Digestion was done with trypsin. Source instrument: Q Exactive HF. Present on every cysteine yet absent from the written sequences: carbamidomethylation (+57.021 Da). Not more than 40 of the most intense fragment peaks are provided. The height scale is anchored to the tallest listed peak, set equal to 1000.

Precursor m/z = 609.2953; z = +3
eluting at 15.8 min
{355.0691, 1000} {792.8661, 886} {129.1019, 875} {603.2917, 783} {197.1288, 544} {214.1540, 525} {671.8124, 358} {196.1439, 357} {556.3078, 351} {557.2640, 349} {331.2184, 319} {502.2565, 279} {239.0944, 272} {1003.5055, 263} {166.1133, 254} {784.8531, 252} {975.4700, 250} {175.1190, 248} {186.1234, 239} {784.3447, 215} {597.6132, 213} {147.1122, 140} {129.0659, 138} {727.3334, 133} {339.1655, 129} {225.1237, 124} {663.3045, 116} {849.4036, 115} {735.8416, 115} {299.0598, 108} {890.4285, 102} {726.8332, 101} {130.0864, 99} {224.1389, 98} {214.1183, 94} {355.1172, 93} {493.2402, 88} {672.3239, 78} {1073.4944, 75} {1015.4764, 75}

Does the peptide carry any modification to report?
No.

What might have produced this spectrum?
QINQQTGAHCELDRR
Est. probability: 0.99

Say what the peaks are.
- y1, 175.1190
- y2, 331.2184
- y2^2, 166.1133
- y7^2, 493.2402
- y9^2, 557.2640
- y11^2, 671.8124
- y12^2, 735.8416
- y13^2, 792.8661
- y14^2, 849.4036
- y11-17^2, 663.3045
- y12-18^2, 726.8332
- y12-17^2, 727.3334
- y13-17^2, 784.3447
- b2-18, 224.1389
- b2-17, 225.1237
- b3-17, 339.1655
- a2, 214.1540
- prec-18^3, 603.2917
- int GA, 129.0659
- y13-17^2+i, 784.8531